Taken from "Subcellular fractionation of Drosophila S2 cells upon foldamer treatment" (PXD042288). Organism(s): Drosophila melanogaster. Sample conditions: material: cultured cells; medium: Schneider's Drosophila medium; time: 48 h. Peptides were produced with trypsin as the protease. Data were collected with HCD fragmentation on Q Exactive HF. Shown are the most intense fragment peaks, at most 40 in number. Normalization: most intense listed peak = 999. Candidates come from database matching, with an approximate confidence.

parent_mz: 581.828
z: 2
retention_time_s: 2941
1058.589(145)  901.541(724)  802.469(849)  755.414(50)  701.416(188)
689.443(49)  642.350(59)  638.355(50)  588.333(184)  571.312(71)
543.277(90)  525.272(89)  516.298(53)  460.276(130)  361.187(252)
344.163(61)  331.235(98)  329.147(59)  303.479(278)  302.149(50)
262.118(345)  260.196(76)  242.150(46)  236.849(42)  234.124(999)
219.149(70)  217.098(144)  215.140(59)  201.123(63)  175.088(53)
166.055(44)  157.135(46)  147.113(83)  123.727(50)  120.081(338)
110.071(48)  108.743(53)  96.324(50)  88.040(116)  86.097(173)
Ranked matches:
1) NFVTIQEALK (confidence 0.99)
Bond coverage: 8 of 9 | Neutral mass: 1161.641 Da | Stretches of unproven order: N1-F2
Interpreted peaks:
immonium L/I: 86.10
immonium F: 120.08
y1+: 147.11
VT internal: 201.12
TI internal: 215.14
a2+: 234.12
IQ internal: 242.15
y2+: 260.20
b2+: 262.12
QEA internal: 329.15
y3+: 331.24
b3-NH3+: 344.16
b3+: 361.19
y4+: 460.28
y9-NH3++: 516.30
y5-NH3+: 571.31
y5+: 588.33
y6+: 701.42
y7+: 802.47
y8+: 901.54